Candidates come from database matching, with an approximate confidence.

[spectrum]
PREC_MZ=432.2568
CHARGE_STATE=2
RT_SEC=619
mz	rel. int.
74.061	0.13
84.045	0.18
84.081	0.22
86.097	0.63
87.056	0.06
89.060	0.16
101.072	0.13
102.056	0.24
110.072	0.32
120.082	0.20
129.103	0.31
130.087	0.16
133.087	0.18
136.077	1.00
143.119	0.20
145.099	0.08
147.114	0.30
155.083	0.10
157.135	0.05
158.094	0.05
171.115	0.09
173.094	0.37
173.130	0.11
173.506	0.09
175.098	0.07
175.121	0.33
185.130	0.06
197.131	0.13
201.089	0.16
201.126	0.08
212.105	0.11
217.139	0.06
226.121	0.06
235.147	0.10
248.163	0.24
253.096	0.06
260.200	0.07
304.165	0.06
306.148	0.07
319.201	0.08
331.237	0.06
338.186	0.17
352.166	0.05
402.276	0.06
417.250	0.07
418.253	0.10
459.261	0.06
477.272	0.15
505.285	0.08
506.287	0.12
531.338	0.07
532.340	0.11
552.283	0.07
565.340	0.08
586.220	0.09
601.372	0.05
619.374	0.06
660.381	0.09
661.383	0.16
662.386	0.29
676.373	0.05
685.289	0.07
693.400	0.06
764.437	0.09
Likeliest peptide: VAQYAALK
Confidence: 98%
Modifications: none | Chemical formula: C40H66N10O11 | Theoretical neutral mass: 862.4913 Da | Error: +9.0 ppm | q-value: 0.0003 | Order not shown by the fragments: none
Peaks accounted for: 147.114 -> y1+ +K, 260.200 -> y2+ +L, 331.237 -> y3+ +A, 402.276 -> y4+ +A, 565.340 -> y5+ +Y, 693.400 -> y6+ +Q, 764.437 -> y7+ +A, 171.115 -> b2+ +VA, 129.103 -> y1-H2O+, 130.087 -> y1-NH3+, 676.373 -> y6-NH3+, 143.119 -> a2+, 306.148 -> int YAA, 84.045 -> immonium Q-NH3, 84.081 -> immonium K-NH3, 86.097 -> immonium L/I, 101.072 -> immonium Q, 136.077 -> immonium Y

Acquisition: The sample was obtained from Saccharomyces cerevisiae. The sample: method: nano C18 LC, Orbitrap Fusion DDA, label-free. Proteolytic enzyme: trypsin. Peptides were fragmented with HCD.